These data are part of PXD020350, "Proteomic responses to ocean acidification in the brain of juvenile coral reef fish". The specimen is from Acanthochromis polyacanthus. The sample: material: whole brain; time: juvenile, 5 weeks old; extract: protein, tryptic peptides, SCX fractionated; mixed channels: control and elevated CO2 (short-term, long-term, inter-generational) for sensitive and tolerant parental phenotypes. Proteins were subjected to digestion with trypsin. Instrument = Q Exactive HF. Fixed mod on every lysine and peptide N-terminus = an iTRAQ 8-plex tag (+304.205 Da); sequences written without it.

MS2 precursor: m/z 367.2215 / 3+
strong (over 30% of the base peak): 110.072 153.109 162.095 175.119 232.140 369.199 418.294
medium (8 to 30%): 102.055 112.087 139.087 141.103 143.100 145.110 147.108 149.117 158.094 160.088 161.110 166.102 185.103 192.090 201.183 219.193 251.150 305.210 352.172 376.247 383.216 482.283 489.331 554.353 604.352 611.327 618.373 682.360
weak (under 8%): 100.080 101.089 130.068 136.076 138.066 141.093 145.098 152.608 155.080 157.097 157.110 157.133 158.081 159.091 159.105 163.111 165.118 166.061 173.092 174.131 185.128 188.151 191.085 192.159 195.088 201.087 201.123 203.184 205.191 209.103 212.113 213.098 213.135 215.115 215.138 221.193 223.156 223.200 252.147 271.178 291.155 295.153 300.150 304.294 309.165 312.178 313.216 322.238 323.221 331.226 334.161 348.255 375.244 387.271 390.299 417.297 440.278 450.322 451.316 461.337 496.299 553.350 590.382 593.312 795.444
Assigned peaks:
- 175.119: y1 +R
- 232.140: y2 +G
- 369.199: y3 +H
- 185.103: y3++
- 482.283: y4 +L
- 611.327: y5 +E
- 682.360: y6 +A
- 418.294: b1 +L
- 489.331: b2 +A
- 618.373: b3 +E
- 157.110: y1-H2O
- 158.094: y1-NH3
- 215.115: y2-NH3
- 352.172: y3-NH3
- 593.312: y5-H2O
- 390.299: a1
- 461.337: a2
- 590.382: a3
- 102.055: E immonium
- 110.072: H immonium
- 112.087: R-NH3 immonium
- 305.210: intact tag
Top hit: LAELHGR, probability 0.99
Modifications: only the fixed ones | Calculated mass: 1098.6452 Da | Mass error: -2.3 ppm | Intensity explained: 46% | From protein: Spectrin alpha chain, non-erythrocytic 1 (A0A3Q1EVZ1) | Location: 791-797 | Organism: Acanthochromis polyacanthus | Neutral mass: 1098.643 Da | Stretches of unproven order: none